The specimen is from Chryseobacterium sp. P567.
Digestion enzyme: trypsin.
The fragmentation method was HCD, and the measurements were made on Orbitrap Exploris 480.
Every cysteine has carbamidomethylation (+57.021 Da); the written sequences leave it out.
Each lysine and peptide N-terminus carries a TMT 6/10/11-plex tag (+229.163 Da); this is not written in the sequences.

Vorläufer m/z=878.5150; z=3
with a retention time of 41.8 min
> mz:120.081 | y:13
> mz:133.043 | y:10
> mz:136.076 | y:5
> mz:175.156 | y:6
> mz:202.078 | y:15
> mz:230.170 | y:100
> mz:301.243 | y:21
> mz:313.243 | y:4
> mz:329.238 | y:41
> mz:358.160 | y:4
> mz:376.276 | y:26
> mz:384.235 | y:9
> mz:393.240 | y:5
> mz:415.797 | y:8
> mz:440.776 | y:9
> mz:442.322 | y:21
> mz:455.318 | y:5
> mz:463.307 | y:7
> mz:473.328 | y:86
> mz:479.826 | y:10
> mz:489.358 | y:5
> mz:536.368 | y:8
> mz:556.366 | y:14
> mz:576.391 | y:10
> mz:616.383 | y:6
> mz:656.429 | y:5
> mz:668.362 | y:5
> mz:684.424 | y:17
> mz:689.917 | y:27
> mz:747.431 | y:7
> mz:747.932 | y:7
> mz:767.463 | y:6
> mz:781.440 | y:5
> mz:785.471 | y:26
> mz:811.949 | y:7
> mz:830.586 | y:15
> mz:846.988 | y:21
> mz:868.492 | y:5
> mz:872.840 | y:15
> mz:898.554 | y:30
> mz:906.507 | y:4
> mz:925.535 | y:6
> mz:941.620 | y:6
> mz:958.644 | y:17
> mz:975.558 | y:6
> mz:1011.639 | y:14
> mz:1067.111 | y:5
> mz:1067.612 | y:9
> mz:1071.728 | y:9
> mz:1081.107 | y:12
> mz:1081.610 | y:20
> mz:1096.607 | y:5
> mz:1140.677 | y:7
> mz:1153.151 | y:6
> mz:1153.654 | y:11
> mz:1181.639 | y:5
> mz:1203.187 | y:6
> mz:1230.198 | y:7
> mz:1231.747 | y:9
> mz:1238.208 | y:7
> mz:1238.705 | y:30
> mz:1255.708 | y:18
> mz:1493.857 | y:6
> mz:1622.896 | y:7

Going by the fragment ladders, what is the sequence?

Precursor at m/z 878.5150 and 3+, hence neutral mass 2632.523 Da.

Beginning at water plus a proton (19.018), read the y ions from the C-terminus:
y1 376.276: +357.258 = K(+229.16)
y2 473.328: +97.052 = P
y3 830.586: +357.258 = K(+229.16)
y4 958.644: +128.058 = Q
y5 1071.728: +113.084 = L/I
y6 1231.747: +160.019 = C(+57.02)
y8 1493.857: +262.110 = a gap, perhaps D + F
y9 1622.896: +129.039 = E
The last y ion falls 1010.63 short of MH+, which corresponds to a gap of unknown composition

Stepping through the b ions from the N-terminus, beginning from a proton (1.007):
b1 329.238: +328.231 = V with the terminal +229.16
b2 442.322: +113.084 = L/I
b3 556.366: +114.044 = N
b4 684.424: +128.058 = Q
b5 785.471: +101.047 = T
b6 898.554: +113.083 = L/I
b7 1011.639: +113.085 = L/I
b8 1140.677: +129.038 = E
b9 1255.708: +115.031 = D

Across the two ladders, b 1255.708 to the complement of y 1231.747: 147.08 = F

So the match is VLNQTLIEDFCIQKPK, and its mass works out to 2632.523 Da. Caveat: nothing in these steps tells L from I.

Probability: 99%
Fragment assignments:
Imm-F 120.081
Imm-C(cam) 133.043
whole tag 230.170
a1+ 301.243
b1+ 329.238
internal IED 358.160
y1+ 376.276
y3++ 415.797
b2+ 442.322
y2-H2O+ 455.318
y2+ 473.328
y4++ 479.826
y5++ 536.368
b3+ 556.366
y6++ 616.383
a4+ 656.429
b4+ 684.424
y7++ 689.917
y8++ 747.431
y8++ iso1 747.932
b5-H2O+ 767.463
b5+ 785.471
y9++ 811.949
y3+ 830.586
y10++ 868.492
prec-NH3+++ 872.840
b6+ 898.554
y4-NH3+ 941.620
y4+ 958.644
y12++ 975.558
b7+ 1011.639
y5+ 1071.728
b14++ 1081.107
b14++ iso1 1081.610
y14++ 1096.607
b8+ 1140.677
y15++ 1153.151
y15++ iso1 1153.654
y6+ 1231.747
b9+ 1255.708
y8+ 1493.857
y9+ 1622.896